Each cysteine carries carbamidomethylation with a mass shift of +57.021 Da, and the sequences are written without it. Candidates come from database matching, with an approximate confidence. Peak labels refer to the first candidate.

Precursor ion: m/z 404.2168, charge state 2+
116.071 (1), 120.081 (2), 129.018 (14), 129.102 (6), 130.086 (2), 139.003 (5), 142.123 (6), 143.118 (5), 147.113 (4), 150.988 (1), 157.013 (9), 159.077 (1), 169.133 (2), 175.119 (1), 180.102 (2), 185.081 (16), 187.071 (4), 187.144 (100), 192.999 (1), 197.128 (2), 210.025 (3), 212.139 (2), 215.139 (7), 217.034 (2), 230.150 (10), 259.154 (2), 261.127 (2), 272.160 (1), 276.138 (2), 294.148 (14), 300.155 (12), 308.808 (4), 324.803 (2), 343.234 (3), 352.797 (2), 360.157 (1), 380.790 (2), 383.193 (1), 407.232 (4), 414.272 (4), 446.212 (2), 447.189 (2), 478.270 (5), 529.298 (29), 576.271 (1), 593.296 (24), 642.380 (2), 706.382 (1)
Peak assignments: 147.113 y1, 294.148 y2, 407.232 y3, 478.270 y4, 593.296 y5, 706.382 y6, 215.139 b2, 129.102 y1-H2O, 130.086 y1-NH3, 230.150 y2-CH4SO, 276.138 y2-H2O, 343.234 y3-CH4SO, 414.272 y4-CH4SO, 529.298 y5-CH4SO, 576.271 y5-NH3, 642.380 y6-CH4SO, 197.128 b2-H2O, 383.193 b4-H2O, 187.144 a2, 159.077 DA-CO internal, 187.071 DA internal, 261.127 LM(ox) internal, 300.155 IDA internal, 447.189 DALM(ox) internal
Shortlist: {"TIDALM(ox)K": "99%"}
Molecular formula: C34H62N8O12S
Mass error: -2.2 ppm
Bonds covered: 6 of 6
Species: Synechococcus elongatus

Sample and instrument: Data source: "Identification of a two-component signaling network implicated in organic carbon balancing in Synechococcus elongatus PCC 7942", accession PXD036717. Sample from Synechococcus elongatus PCC 7942 = FACHB-805. Sample conditions: strain: PCC 7942; material: cells; genotype: sucrose export strain (CscB-SPS); extract: streptavidin-enriched biotinylated proteins; comparison: ManS-APEX2 bait versus parent strain without fusion. For digestion, trypsin was used. Acquisition was done on Q Exactive. The peak lists were processed by MaxQuant, which moves fragments of known charge to their 1+ m/z.